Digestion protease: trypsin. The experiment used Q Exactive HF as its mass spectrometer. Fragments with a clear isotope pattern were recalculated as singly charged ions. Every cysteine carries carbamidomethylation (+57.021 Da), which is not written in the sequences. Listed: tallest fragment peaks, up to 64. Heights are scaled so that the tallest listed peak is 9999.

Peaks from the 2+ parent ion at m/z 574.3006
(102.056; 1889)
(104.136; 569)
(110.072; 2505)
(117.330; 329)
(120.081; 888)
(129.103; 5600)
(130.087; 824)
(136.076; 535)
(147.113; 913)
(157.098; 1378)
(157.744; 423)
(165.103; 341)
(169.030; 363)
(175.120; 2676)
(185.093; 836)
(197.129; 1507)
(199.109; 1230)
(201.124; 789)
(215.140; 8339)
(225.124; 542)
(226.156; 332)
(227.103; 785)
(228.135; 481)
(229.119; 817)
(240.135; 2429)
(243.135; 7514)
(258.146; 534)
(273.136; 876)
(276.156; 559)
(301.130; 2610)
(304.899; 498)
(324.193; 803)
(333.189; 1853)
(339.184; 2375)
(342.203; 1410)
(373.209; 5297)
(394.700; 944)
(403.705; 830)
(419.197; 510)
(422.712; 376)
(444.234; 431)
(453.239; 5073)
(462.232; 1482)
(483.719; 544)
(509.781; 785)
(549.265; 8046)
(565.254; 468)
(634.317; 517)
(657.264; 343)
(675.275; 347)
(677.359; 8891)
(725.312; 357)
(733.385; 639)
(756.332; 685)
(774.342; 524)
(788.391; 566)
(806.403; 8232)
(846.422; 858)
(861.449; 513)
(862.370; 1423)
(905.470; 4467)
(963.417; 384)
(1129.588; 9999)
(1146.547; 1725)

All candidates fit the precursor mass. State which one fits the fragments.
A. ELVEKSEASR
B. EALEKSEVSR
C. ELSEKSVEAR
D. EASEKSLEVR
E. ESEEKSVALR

(A)
Match counts for b and y ions: 13 for A, 2 for B, 5 for C, 3 for D and 2 for E.

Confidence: confident
Assignments: 102.056 a1 | 175.120 y1 | 201.124 int(VE-CO) | 215.140 a2 | 225.124 b2-H2O | 229.119 int(VE) | 240.135 int(EK-H2O) | 243.135 b2 | 258.146 int(EK) | 324.193 b3-H2O | 333.189 y3 | 339.184 y6 2+ | 342.203 b3 | 394.700 y7-H2O 2+ | 403.705 y7 2+ | 444.234 y8-H2O 2+ | 453.239 y8 2+ | 462.232 y4 | 509.781 y9 2+ | 549.265 y5 | 677.359 y6 | 788.391 y7-H2O | 806.403 y7 | 905.470 y8